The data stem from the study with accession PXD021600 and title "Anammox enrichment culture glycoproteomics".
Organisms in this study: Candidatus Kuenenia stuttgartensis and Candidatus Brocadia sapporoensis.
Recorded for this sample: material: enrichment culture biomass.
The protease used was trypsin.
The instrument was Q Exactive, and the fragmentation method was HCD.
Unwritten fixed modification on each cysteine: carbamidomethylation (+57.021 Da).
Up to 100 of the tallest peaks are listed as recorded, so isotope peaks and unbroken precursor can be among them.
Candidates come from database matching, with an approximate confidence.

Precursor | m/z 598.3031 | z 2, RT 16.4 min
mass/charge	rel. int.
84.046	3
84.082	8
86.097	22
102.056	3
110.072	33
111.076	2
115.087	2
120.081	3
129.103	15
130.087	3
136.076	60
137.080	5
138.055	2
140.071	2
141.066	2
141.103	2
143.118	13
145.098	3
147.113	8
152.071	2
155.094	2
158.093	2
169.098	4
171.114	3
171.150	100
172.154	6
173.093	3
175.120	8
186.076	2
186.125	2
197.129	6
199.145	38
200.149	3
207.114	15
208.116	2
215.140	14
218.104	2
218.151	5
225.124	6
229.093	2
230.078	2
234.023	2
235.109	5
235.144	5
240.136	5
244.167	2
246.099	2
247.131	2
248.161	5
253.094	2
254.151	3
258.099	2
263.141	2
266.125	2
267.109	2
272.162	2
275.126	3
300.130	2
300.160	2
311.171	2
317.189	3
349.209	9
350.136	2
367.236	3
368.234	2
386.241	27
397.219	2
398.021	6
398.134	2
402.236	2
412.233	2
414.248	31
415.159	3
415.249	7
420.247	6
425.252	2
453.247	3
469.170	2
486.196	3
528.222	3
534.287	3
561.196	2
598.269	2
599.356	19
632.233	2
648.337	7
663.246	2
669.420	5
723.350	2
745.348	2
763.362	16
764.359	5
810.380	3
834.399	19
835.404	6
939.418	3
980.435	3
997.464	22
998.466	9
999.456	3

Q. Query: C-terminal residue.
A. K = lysine.

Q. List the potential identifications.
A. VVYADNNATTK (very high)

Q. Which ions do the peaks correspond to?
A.
* 147.113 = y1+
* 248.161 = y2+
* 349.209 = y3+
* 420.247 = y4+
* 534.287 = y5+
* 648.337 = y6+
* 763.362 = y7+
* 834.399 = y8+
* 997.464 = y9+
* 199.145 = b2+
* 129.103 = y1-H2O+
* 130.087 = y1-NH3+
* 402.236 = y4-H2O+
* 745.348 = y7-H2O+
* 980.435 = y9-NH3+
* 171.150 = a2+
* 145.098 = int AT-CO
* 173.093 = int AT
* 207.114 = int YA-CO
* 229.093 = int NN
* 230.078 = int DN
* 235.109 = int YA
* 235.144 = int VY-CO
* 263.141 = int VY
* 300.130 = int NNA
* 350.136 = int YAD
* 415.159 = int ADNN
* 84.082 = imm. K-NH3
* 136.076 = imm. Y
* 137.080 = imm. Y 13C
* 172.154 = a2+ 13C
* 200.149 = b2+ 13C
* 208.116 = int YA-CO 13C
* 764.359 = y7+ 13C
* 835.404 = y8+ 13C
* 998.466 = y9+ 13C

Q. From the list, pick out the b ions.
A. b2.

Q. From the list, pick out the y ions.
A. y1, y2, y3, y4, y5, y6, y7, y8 and y9.

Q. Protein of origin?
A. Cysteine desulfurase (nifS, Q1Q2D8, Kuenenia stuttgartiensis), residues 3 to 13; it is shared, with other genes numbering 1.

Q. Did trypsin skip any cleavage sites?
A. Missed sites: 0.